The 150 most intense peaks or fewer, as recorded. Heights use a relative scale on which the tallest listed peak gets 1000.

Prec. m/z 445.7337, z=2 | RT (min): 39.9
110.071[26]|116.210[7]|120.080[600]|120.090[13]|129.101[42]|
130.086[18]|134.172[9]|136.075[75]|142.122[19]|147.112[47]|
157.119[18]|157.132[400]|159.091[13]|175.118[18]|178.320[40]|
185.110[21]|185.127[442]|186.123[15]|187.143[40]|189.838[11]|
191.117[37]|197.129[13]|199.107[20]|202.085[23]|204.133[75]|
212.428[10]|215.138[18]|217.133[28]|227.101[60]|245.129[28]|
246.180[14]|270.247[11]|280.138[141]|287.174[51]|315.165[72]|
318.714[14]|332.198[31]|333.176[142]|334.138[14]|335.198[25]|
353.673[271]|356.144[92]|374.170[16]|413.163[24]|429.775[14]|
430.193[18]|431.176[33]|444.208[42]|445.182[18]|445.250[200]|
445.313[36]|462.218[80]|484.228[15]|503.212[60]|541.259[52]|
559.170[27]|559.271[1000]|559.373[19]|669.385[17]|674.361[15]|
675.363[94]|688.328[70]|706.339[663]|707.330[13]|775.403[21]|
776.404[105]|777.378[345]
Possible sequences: {"LAFPEEGK": "99%"}
Chemical formula: C41H63N9O13; Calculated mass: 889.4545 Da; Backbone bonds with an ion: 7 of 7; Specificity: one end was not made by the enzyme; Order not fixed by the main ion series: none
Marked peaks:
* 559.271 = y_5
* 706.339 = y_6
* 120.080 = F immonium
* 185.127 = b_2
* 157.132 = a_2
* 777.378 = y_7
* 353.673 = y_6(2+)
* 333.176 = y_3
* 280.138 = y_5(2+)
* 356.144 = int(PEE)
* 462.218 = y_4
* 204.133 = y_2
* 315.165 = y_3-H2O
* 688.328 = y_6-H2O
* 227.101 = int(PE)
* 503.212 = int(FPEE)
* 541.259 = y_5-H2O
* 147.112 = y_1
* 129.101 = y_1-H2O
* 444.208 = y_4-H2O
* 332.198 = b_3
* 245.129 = int(FP)
* 217.133 = int(FP-CO)
* 413.163 = int(PEEG)
* 199.107 = int(PE-CO)
* 130.086 = y_1-NH3
* 374.170 = int(FPE)
* 186.123 = y_2-H2O

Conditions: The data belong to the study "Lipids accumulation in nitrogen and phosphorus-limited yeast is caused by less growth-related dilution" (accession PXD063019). Species listed for the study: Yarrowia lipolytica and Rhodotorula toruloides. Experimental condition: strain: IFO0880; material: cells; method: label-free data-dependent acquisition, Orbitrap Fusion Lumos. For digestion, trypsin was used. Fragmentation used: HCD.